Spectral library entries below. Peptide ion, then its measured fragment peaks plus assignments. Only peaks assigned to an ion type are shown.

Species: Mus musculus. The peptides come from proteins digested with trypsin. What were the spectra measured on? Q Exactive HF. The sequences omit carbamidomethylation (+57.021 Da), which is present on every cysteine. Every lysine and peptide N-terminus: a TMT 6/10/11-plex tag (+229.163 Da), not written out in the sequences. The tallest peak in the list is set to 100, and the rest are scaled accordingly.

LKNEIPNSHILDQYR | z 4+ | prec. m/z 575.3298
(136.076,10) immonium Y
(158.092,11) y1-NH3
(175.119,27) y1
(197.103,7) int SH-CO
(212.103,13) int PN
(225.098,7) int SH
(230.170,82) intact tag
(244.092,7) int NE
(281.124,5) int PNS-H2O
(299.135,6) int PNS
(321.156,8) y2-NH3
(338.182,4) y2
(350.759,5) b2++
(357.176,8) int NEI
(407.781,19) b3++
(466.241,35) y3
(472.302,100) b4++
(528.844,57) b5++
(577.371,7) b6++
(581.268,14) y4
(634.392,27) b7++
(668.903,7) b8-H2O++
(677.908,11) b8++
(694.352,41) y5
(807.436,24) y6
(943.598,13) b4
(1056.681,9) b5
P(correct): 0.99